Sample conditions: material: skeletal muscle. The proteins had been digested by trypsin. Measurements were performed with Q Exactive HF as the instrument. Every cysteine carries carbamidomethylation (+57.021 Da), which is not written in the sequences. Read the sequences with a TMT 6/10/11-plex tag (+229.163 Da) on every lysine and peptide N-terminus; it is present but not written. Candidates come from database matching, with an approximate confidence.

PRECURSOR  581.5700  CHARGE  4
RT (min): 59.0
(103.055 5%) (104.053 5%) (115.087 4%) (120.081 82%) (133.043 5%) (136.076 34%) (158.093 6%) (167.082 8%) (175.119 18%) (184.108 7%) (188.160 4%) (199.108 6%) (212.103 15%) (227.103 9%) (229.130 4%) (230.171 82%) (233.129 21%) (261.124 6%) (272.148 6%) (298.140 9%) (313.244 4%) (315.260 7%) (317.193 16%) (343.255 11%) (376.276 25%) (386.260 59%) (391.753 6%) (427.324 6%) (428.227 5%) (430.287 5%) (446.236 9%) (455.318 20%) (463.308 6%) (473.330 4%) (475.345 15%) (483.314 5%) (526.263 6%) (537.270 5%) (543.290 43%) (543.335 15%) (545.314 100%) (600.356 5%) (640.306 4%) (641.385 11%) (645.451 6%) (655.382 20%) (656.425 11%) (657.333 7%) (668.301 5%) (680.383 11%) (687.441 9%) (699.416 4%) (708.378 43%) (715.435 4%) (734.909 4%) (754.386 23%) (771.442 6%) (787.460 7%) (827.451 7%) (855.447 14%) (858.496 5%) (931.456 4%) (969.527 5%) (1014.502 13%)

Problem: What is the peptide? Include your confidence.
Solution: LSDYFPKPYPNPEAAR (secure, 99%)

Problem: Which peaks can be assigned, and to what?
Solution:
545.31	b3
120.08	imm(F)
230.17	tag ion
708.38	b4
543.29	y5
136.08	imm(Y)
754.39	y7
233.13	internal PY-CO
655.38	b7++
455.32	internal PK
175.12	y1
317.19	y3
212.10	internal PN
855.45	b5
1014.50	y9
343.26	b1
680.38	a4
298.14	internal PEA
446.24	y4
227.10	internal PE
657.33	y6
184.11	internal PN-CO
827.45	a5
315.26	a1
158.09	y1-NH3
272.15	y5++
199.11	internal PE-CO
427.32	internal PK-CO
526.26	y5-NH3
261.12	internal PY
430.29	b2
428.23	y4-H2O
734.91	y11++
229.13	y2-NH3
715.44	internal PKPY
640.31	y6-NH3

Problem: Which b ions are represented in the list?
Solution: b1, b2, b3, b4, b5 and b7.

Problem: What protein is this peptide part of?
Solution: Cytochrome c1, heme protein, mitochondrial (Cyc1, Q9D0M3), residues 171 to 186.